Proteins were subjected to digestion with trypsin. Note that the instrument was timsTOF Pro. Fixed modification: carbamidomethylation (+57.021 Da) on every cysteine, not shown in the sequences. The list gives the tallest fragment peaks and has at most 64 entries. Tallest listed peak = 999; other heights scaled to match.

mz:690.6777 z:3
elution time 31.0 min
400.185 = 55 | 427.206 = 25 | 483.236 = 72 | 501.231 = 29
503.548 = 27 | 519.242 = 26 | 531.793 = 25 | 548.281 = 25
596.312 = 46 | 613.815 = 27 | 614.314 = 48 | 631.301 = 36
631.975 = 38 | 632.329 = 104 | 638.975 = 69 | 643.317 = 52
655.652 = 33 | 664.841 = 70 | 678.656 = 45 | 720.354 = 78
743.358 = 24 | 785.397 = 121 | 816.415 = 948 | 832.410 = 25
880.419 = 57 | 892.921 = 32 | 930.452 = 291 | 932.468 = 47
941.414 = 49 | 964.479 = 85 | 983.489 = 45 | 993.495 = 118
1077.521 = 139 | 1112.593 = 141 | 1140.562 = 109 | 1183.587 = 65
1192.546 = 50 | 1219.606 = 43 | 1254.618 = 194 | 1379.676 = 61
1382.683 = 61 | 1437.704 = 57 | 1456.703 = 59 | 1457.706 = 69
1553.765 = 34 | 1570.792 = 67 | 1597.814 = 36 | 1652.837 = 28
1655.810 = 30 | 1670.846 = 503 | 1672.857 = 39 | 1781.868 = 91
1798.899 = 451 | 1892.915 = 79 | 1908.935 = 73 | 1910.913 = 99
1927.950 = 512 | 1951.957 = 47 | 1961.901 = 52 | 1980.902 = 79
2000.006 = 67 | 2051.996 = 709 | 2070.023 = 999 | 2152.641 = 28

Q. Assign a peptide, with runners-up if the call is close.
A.
1. AAEQTLEHLFNPSLEQDK (very high, 99%)

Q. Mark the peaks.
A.
400.185,b4
501.231,b5
519.242,y4
596.312,b6-H2O
614.314,b6
632.329,y5
643.317,y16(3+)
720.354,y12-NH3(2+)
743.358,b7
785.397,y13(2+)
816.415,y7
832.410,b15-NH3(2+)
880.419,b8
930.452,y8
964.479,y16(2+)
993.495,b9
1077.521,y9
1140.562,b10
1254.618,b11
1456.703,y12
1457.706,y12 13C
1652.837,y14-H2O
1670.846,y14
1781.868,y15-NH3
1798.899,y15
1910.913,y16-NH3
1927.950,y16
2070.023,prec